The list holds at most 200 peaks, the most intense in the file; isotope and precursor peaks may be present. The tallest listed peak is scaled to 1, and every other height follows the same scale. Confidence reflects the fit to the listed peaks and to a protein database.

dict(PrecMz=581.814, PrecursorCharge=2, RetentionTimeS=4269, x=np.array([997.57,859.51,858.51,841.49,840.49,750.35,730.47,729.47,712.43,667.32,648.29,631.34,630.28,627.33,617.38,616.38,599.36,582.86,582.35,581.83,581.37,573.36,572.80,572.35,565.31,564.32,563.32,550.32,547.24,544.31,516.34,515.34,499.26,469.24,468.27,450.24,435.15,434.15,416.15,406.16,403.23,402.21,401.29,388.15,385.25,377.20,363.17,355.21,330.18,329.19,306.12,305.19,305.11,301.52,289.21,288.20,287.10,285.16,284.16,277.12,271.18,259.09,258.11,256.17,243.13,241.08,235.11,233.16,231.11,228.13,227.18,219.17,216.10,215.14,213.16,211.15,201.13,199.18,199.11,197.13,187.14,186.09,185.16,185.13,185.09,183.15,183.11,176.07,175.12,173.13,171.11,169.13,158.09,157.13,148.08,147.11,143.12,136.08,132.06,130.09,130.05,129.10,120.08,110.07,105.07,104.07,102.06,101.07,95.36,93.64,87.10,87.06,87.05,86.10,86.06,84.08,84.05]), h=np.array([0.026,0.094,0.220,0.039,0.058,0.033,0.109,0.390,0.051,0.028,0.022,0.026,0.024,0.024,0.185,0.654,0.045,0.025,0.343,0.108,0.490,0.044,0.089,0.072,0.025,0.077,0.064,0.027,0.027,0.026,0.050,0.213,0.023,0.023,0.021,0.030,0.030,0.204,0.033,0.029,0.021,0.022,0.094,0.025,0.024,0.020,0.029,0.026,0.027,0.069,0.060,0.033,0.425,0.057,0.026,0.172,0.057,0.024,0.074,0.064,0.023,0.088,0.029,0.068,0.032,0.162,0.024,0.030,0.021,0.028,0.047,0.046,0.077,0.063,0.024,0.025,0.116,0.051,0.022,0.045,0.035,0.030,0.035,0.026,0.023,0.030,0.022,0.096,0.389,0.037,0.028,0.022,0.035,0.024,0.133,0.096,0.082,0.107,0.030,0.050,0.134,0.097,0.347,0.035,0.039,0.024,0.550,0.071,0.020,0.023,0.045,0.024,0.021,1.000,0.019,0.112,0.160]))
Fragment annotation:
y1 +R 175.12
y2 +I 288.20
y3 +L 401.29
y4 +N 515.34
y5 +T 616.38
y6 +L 729.47
y7 +E 858.51
b1 +(fo)-F 176.07
b2 +E 305.11
b3 +E 434.15
b4 +L 547.24
b5 +T 648.29
y1-NH3 158.09
y2-NH3 271.18
y5-NH3 599.36
y6-NH3 712.43
y7-H2O 840.49
b2-H2O 287.10
b3-H2O 416.15
b5-H2O 630.28
a1 148.08
a2 277.12
a3 406.16
precursor-H2O++ 572.80
int LT-CO 187.14
int LT-H2O 197.13
int LI-CO 199.18
int LT 215.14
int TN 216.10
int LI 227.18
int NL 228.13
int EE-H2O 241.08
int EL 243.13
int EE 259.09
immonium E-H2O 84.05
immonium L/I 86.10
immonium N 87.06
immonium E 102.06
immonium F 120.08
immonium L/I 13C 87.10
y2 13C 289.21
b2 13C 306.12
b3 13C 435.15
y4 13C 516.34
y6 13C 730.47
y7-H2O 13C 841.49
y7 13C 859.51
Assignment: (fo)-FEELTNLIR [fairly confident, 85%]; or other [doubtful, 15%]
PTMs: formylation on the N-terminus | Explained intensity: 64% | Backbone bonds with an ion: 8 of 8 | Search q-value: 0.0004

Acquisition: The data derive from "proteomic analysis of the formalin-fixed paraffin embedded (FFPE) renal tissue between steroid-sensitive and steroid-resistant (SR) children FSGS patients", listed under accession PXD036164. Sample: Homo sapiens. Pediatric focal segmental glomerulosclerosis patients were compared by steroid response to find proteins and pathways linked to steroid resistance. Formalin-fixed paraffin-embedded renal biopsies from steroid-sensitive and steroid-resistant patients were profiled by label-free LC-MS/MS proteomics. Experimental condition: material: kidney biopsy, formalin-fixed paraffin-embedded; clinical group: focal segmental glomerulosclerosis (children). Proteins were subjected to digestion with trypsin. Data were collected with HCD fragmentation on Q Exactive HF.